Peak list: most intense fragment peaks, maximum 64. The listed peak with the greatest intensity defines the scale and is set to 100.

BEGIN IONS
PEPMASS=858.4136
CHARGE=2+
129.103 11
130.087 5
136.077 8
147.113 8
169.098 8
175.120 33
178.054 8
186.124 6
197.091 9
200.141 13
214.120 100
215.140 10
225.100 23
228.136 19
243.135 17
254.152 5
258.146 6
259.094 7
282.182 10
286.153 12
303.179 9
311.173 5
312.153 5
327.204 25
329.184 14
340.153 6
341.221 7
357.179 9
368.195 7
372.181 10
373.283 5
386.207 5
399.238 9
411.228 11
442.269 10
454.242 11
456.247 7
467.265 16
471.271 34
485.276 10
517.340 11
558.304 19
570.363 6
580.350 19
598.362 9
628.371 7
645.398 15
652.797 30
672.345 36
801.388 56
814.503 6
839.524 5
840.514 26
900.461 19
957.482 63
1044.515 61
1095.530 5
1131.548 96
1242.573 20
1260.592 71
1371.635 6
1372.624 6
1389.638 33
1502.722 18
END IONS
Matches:
* VNLEESSGVENSPAGAR (0.99)
Mods: none
Theoretical neutral mass: 1714.8122 Da
Precursor mass error: +0.3 ppm
Intensity explained: 71%
Backbone bonds with an ion: 13 of 16
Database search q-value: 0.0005
Protein match: Sec1 family domain-containing protein 1 (SCFD1, Q8WVM8)
Neutral mass: 1714.813 Da
Peak labels: 169.098 (internal PA); 175.120 (y1); 186.124 (a2); 197.091 (b2-NH3); 200.141 (internal NL-CO); 214.120 (b2); 215.140 (internal LE-CO); 228.136 (internal NL); 243.135 (internal LE); 259.094 (internal EE); 286.153 (y3-NH3); 303.179 (y3); 327.204 (b3); 357.179 (internal NLE); 372.181 (internal LEE); 454.242 (y5-NH3); 456.247 (b4); 471.271 (y5); 558.304 (y6); 672.345 (y7); 801.388 (y8); 900.461 (y9); 957.482 (y10); 1044.515 (y11); 1131.548 (y12); 1242.573 (y13-H2O); 1260.592 (y13); 1371.635 (y14-H2O); 1389.638 (y14); 1502.722 (y15)

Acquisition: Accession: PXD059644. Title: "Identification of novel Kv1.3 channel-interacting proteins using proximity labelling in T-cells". This sample is of Homo sapiens origin. Sample details: strain: Jurkat clone E6-1; material: cells; medium: RPMI-1640 with 10% FBS. The proteins had been digested by trypsin. Which instrument? Q Exactive. Peaks come from MaxQuant's processed lists, in which most multiply charged fragments are given as 1+.